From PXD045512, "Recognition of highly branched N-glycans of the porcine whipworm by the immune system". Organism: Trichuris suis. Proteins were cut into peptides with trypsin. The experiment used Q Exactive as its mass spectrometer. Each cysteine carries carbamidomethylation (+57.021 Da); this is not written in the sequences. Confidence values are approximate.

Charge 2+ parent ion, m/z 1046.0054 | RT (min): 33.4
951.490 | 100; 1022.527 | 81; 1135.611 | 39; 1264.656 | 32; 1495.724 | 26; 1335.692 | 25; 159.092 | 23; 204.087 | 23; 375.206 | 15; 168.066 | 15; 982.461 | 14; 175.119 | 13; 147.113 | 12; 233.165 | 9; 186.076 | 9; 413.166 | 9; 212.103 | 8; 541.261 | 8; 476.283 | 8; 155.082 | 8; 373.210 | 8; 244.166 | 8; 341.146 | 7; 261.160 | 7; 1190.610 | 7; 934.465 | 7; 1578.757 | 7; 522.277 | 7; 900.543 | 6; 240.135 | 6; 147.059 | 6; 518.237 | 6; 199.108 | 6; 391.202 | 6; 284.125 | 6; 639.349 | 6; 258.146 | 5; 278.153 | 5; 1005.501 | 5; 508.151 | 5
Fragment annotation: y1 +R (175.119), y4 +SLT (476.283), y5 +Y (639.349), y8 +PNT (951.490), y9 +A (1022.527), y10 +I (1135.611), y11 +E (1264.656), y12 +A (1335.692), y13 +C (1495.724), b2 +LF (261.160), y8-17 (934.465), y9-17 (1005.501), y14-64 (1578.757), a2 (233.165), PN internal (212.103), M[Oxidation]CAE internal (508.151)
ID: LFSTM[Oxidation]CAEIAPNTYSLTR
Est. probability: 0.90
Calculated mass: 2089.9813 Da
Precursor error: +7.2 ppm
Intensity explained: 63%
Cleavages seen: 10 of 17
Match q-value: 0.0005
Source protein: Uncharacterized protein (M513_06715, A0A085NKC8)
Location: 166-183